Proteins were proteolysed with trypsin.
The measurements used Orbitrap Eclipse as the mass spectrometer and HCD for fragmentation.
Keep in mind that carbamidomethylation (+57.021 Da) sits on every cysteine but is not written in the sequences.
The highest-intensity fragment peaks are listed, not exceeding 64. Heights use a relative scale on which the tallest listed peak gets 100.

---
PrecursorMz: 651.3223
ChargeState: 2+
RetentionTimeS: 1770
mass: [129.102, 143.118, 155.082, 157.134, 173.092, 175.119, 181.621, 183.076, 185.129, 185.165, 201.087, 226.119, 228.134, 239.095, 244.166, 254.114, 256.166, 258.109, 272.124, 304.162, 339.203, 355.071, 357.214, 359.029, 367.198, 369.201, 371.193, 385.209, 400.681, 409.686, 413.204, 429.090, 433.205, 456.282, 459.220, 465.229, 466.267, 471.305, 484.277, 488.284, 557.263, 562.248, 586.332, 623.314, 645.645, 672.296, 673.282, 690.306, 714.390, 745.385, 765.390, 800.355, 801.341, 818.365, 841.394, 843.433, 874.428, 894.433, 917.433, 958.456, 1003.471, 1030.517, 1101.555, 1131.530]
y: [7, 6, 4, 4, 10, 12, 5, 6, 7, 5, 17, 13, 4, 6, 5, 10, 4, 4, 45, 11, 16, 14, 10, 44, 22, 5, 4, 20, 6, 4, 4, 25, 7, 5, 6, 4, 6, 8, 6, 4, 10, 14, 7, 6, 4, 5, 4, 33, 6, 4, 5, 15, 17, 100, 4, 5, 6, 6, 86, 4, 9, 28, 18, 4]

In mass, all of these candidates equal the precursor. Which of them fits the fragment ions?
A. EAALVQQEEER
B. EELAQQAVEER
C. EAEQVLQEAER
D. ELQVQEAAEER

A
b and y ions matched to peaks: 15 for A, 3 for B, 6 for C and 4 for D.

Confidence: near certain, 99%
Fragment ions:
157.134,internal-AL-CO
173.092,a2
175.119,y1
183.076,b2-H2O
185.129,internal-AL
201.087,b2
228.134,internal-VQ
254.114,b3-H2O
256.166,internal-AAL
258.109,internal-QE
272.124,b3
304.162,y2
357.214,a4
367.198,b4-H2O
385.209,b4
400.681,y6-H2O++
409.686,y6++
433.205,y3
456.282,a5
459.220,y7++
466.267,b5-H2O
484.277,b5
562.248,y4
672.296,y5-H2O
673.282,y5-NH3
690.306,y5
800.355,y6-H2O
801.341,y6-NH3
818.365,y6
917.433,y7
1030.517,y8
1101.555,y9
Likely co-fragmented peptide: ASLHQDLETDEQDARPK, 3+, precursor 651.65. Ions: y2 244.166, y4 471.305, y5 586.332, y6 714.390, b7 765.390, y7 843.433, b8 894.433, y8 958.456